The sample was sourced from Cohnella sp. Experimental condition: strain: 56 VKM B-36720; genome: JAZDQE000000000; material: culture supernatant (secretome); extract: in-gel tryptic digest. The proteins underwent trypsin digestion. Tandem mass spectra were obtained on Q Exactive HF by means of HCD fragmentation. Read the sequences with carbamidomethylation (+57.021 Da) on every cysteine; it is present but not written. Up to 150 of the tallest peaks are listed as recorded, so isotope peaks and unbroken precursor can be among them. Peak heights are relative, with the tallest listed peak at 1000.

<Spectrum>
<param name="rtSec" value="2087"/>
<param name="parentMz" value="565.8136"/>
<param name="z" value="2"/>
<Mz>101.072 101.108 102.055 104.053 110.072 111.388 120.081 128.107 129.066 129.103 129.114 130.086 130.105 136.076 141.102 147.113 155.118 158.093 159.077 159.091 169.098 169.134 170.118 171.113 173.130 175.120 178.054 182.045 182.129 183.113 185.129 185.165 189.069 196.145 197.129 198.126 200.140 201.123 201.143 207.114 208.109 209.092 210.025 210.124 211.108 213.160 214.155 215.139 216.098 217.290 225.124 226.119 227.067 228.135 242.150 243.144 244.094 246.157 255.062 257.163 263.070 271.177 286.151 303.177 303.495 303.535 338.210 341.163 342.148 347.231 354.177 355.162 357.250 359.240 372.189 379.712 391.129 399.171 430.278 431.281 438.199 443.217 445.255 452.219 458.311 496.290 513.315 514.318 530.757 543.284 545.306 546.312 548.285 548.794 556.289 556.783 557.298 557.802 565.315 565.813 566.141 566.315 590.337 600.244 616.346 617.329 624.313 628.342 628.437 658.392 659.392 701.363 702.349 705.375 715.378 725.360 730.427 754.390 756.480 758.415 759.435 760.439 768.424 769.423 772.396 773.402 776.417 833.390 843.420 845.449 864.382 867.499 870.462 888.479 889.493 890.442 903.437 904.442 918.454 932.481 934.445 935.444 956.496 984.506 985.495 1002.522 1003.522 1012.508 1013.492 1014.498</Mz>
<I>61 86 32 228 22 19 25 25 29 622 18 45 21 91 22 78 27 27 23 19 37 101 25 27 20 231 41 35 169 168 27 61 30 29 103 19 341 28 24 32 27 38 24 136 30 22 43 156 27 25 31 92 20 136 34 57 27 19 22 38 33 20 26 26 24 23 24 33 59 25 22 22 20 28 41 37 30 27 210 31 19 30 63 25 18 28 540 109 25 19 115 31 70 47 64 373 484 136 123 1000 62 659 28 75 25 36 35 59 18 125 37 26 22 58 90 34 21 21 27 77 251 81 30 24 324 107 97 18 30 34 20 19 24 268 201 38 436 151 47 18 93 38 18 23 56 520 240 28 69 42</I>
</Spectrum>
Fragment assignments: [(175.120, "y1 +R"), (359.240, "y3 +AL"), (430.278, "y4 +A"), (545.306, "y5 +D"), (658.392, "y6 +L"), (759.435, "y7 +T"), (888.479, "y8 +E"), (1002.522, "y9 +N"), (243.144, "b2 +KN"), (372.189, "b3 +E"), (843.420, "b8"), (956.496, "b9 +L"), (158.093, "y1-NH3"), (271.177, "y2-NH3"), (870.462, "y8-H2O"), (984.506, "y9-H2O"), (985.495, "y9-NH3"), (226.119, "b2-NH3"), (354.177, "b3-H2O"), (355.162, "b3-NH3"), (101.108, "a1"), (557.298, "precursor-NH3 2+"), (565.813, "precursor 2+"), (102.055, "immonium E"), (129.114, "immonium R"), (431.281, "y4 isotope"), (546.312, "y5 isotope"), (557.802, "precursor-NH3 2+ isotope"), (566.315, "precursor 2+ isotope"), (659.392, "y6 isotope"), (760.439, "y7 isotope"), (1003.522, "y9 isotope")]
First choice: KNETLDAALR (confident, 99%)
Modifications: none
Calculated mass: 1129.6091 Da
Precursor mass error: +3.1 ppm
Cleavages seen: 9 of 9
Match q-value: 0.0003
Source protein: Small ribosomal subunit protein bS21 (rpsU, A0ABT6TIG7)